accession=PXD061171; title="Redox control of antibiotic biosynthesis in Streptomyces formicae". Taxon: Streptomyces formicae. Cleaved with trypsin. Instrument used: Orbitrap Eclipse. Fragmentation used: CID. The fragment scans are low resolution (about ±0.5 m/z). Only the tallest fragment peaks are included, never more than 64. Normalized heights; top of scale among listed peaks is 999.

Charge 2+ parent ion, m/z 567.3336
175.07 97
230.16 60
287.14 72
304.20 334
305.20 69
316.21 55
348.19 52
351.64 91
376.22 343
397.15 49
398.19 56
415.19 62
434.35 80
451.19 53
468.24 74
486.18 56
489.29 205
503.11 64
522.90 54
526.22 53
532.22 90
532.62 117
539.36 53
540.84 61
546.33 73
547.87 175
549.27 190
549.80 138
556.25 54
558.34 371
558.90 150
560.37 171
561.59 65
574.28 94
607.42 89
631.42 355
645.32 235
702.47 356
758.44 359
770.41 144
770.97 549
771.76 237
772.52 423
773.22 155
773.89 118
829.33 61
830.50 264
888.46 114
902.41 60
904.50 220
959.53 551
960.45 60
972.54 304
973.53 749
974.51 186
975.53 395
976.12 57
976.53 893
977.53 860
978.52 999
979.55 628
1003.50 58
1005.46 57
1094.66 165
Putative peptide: [TMTpro]-ALAAAQER
Confidence: almost certain
Close rivals: none
Mods: a TMTpro tag on the N-terminus
Monoisotopic mass: 1132.6525 Da
Intensity explained: 31%
Bond coverage: 7 of 7
Taxon: Streptomyces formicae
Peaks accounted for: y1 at 175.07, y2 at 304.20, y4 at 503.11, y5 at 574.28, y6 at 645.32, y7 at 758.44, b1 at 376.22, b2 at 489.29, b3 at 560.37, b4 at 631.42, b5 at 702.47, b6 at 830.50, b7 at 959.53, y2-NH3 at 287.14, y3-NH3 at 415.19, y4-NH3 at 486.18, y5-H2O at 556.25, a1 at 348.19, parent-H2O²⁺ at 558.34, b7 iso1 at 960.45